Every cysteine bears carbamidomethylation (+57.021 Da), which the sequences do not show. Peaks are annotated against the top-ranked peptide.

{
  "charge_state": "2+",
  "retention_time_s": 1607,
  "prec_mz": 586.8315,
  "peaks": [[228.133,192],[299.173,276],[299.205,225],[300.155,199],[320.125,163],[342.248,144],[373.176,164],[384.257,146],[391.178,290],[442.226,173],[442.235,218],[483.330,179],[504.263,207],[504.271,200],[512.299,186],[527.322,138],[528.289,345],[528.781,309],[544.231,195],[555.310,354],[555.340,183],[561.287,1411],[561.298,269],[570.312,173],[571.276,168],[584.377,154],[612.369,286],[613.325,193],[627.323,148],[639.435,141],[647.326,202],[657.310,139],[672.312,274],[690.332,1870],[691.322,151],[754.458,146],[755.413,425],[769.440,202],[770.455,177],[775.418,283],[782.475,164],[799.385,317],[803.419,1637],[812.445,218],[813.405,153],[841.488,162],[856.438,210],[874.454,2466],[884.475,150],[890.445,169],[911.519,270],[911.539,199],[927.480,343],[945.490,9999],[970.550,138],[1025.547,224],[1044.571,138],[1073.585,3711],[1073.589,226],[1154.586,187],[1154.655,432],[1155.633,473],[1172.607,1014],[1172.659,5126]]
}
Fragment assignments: b3 at 299.205, internal-LEG at 300.155, y3-H2O at 373.176, internal-KAAL at 384.257, y3 at 391.178, b5 at 483.330, y4 at 504.263, y10-H2O++ at 528.289, y10-NH3++ at 528.781, y5 at 561.287, a6 at 584.377, b6 at 612.369, y6-H2O at 672.312, y6 at 690.332, b8 at 782.475, y7 at 803.419, y8-H2O at 856.438, y8 at 874.454, b9 at 911.519, y9-H2O at 927.480, y9 at 945.490, y10 at 1073.585
Sequence: VKAALEGLEDK
Assignment confidence: confident
Alternative assignments: none
Modified residues: none
Elemental formula: C51H89N13O18
Share of listed intensity explained: 63%
Cleavages seen: 9 of 10
Measured neutral mass: 1171.648 Da

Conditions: In terms of species, the sample is from Chryseobacterium nematophagum. The proteins underwent trypsin digestion. Recorded on timsTOF HT.